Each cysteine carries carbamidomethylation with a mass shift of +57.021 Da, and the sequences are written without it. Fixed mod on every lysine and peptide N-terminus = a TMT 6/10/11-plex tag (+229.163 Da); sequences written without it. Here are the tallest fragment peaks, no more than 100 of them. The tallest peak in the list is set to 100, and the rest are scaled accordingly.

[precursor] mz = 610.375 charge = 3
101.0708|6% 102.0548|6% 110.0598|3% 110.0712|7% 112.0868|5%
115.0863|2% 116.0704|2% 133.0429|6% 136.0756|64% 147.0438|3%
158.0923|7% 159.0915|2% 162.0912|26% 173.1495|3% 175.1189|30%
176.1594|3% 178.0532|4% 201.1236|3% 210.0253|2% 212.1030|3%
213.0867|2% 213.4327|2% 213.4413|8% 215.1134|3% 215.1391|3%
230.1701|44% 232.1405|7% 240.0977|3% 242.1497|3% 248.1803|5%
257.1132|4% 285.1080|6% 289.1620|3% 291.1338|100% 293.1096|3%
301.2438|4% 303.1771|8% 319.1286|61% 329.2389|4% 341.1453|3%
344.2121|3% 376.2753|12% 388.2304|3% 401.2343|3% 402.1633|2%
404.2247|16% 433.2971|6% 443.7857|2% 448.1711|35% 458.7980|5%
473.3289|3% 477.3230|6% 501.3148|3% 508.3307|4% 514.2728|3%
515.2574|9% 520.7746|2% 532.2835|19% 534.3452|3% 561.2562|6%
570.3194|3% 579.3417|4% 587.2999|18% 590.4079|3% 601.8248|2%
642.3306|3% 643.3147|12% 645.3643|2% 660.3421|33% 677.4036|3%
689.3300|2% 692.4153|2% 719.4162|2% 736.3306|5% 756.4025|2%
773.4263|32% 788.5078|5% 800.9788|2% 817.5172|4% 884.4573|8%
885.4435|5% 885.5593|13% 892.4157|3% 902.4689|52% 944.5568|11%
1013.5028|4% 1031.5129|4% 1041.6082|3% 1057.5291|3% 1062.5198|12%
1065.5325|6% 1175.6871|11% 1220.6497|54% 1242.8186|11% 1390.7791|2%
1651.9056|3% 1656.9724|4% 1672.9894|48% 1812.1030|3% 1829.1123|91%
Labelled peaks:
- 101.0708: immonium Q
- 230.1701: cleaved tag
- 344.2121: b1
- 376.2753: y1
- 477.3230: y2
- 587.2999: b3
- 590.4079: y3
- 788.5078: y5
- 885.5593: y6
- 944.5568: b4
- 1041.6082: b5
- 1242.8186: y7
- 1829.1123: precursor
Peptide: NQDKPPTLTK - 0.90
Mods: only the fixed ones; Elemental formula: C73[13C]12H144N17[15N]3O23; Bond coverage: 7 of 9; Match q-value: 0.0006; From protein: Ceramide synthase 5 (CERS5, Q8N5B7); Species: Homo sapiens; Measured neutral mass: 1828.103 Da; Residues the ladder does not order: Q2-D3, P6-T7

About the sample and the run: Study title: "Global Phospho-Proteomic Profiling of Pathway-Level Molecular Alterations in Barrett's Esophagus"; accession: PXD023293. The sample was taken from Homo sapiens. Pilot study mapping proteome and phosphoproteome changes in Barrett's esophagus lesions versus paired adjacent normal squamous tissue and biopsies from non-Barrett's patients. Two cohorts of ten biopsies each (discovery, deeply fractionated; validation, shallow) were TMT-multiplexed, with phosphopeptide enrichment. Sample conditions: material: esophageal biopsy; multiplexed: Barrett's esophagus, paired adjacent normal and non-Barrett's control biopsies. The proteins had been digested by trypsin. Instrument for these spectra: Q Exactive HF-X. Note that fragments of known charge are reported as if singly charged.